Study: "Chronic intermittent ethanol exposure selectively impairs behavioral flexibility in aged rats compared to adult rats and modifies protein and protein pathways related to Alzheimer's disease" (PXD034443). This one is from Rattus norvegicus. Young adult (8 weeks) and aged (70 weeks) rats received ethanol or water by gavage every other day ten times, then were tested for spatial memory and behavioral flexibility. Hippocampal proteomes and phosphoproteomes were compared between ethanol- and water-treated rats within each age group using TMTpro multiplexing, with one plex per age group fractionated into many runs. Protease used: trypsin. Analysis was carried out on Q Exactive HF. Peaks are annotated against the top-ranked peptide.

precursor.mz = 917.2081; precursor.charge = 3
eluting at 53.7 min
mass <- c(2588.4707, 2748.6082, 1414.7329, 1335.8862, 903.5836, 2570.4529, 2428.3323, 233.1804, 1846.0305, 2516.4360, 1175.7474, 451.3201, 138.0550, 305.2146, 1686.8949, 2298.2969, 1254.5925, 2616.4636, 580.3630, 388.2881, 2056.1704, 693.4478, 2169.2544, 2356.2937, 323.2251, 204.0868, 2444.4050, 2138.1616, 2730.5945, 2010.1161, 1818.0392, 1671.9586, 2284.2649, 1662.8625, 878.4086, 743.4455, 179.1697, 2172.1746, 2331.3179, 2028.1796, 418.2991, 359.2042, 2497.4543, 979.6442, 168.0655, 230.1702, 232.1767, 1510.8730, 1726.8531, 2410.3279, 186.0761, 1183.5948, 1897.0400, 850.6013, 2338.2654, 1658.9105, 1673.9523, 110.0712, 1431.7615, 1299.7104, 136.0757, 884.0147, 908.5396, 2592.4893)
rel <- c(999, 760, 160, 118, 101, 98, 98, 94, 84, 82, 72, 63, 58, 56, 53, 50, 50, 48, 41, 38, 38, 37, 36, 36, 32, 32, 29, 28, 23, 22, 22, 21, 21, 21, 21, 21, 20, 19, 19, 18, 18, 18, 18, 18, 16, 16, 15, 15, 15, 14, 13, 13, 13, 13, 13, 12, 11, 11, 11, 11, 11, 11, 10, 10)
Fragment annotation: 451.32 (y(1) +K[+304.2071]); 580.36 (y(2) +E); 693.45 (y(3) +L); 903.58 (y(5) +PL); 1335.89 (y(6) +K[+304.2071]); 418.30 (b(1) +[+304.2071]-L); 850.60 (b(2) +K[+304.2071]); 979.64 (b(3) +E); 1299.71 (b(5) +C[+57.0215]C[+57.0215]); 1414.73 (b(6) +D); 305.21 (intact tag)
Potential peptides:
#1 [+304.2071]-LK[+304.2071]EC[+57.0215]C[+57.0215]DK[+304.2071]PLLEK[+304.2071], 0.90
Modifications: a TMTpro tag on the N-terminus, a TMTpro tag on K2, carbamidomethylation on C4, carbamidomethylation on C5, a TMTpro tag on K7 and a TMTpro tag on K12
Intensity explained: 16%
Bond coverage: 9 of 11
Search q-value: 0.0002
Protein: Albumin (ALB, P02769)
Protein positions: 298-309
Order not fixed by the main ion series: P8-L9